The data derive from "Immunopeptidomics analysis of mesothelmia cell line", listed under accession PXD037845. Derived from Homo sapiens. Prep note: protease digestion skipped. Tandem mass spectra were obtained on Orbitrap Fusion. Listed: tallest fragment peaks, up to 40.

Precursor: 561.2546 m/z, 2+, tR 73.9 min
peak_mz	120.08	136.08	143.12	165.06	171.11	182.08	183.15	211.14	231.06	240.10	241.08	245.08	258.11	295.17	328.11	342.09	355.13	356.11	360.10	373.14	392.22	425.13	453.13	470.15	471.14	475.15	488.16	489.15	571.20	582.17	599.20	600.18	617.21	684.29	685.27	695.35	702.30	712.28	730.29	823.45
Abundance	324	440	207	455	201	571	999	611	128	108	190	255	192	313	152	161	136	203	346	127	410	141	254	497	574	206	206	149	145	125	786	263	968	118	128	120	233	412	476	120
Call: QEDDEIPLY (confidence 0.99)
Mods: none; Chemical formula: C49H72N10O20; Mass error: +2.0 ppm; Explained intensity: 78%; Protein's organism: Homo sapiens; Precursor neutral mass: 1120.495 Da; Order not shown by the fragments: Q1-E2
Fragment annotation: 182.08 (y(1)), 295.17 (y(2)), 392.22 (y(3)), 258.11 (b(2)), 373.14 (b(3)), 488.16 (b(4)), 617.21 (b(5)), 730.29 (b(6)), 240.10 (b(2)-H2O), 241.08 (b(2)-NH3), 355.13 (b(3)-H2O), 356.11 (b(3)-NH3), 470.15 (b(4)-H2O), 471.14 (b(4)-NH3), 599.20 (b(5)-H2O), 600.18 (b(5)-NH3), 712.28 (b(6)-H2O), 702.30 (a(6)), 183.15 (internal-IP-CO), 211.14 (internal-IP), 231.06 (internal-DD), 245.08 (internal-ED), 342.09 (internal-EDD-H2O), 360.10 (internal-EDD), 489.15 (internal-EDDE), 136.08 (Y immonium)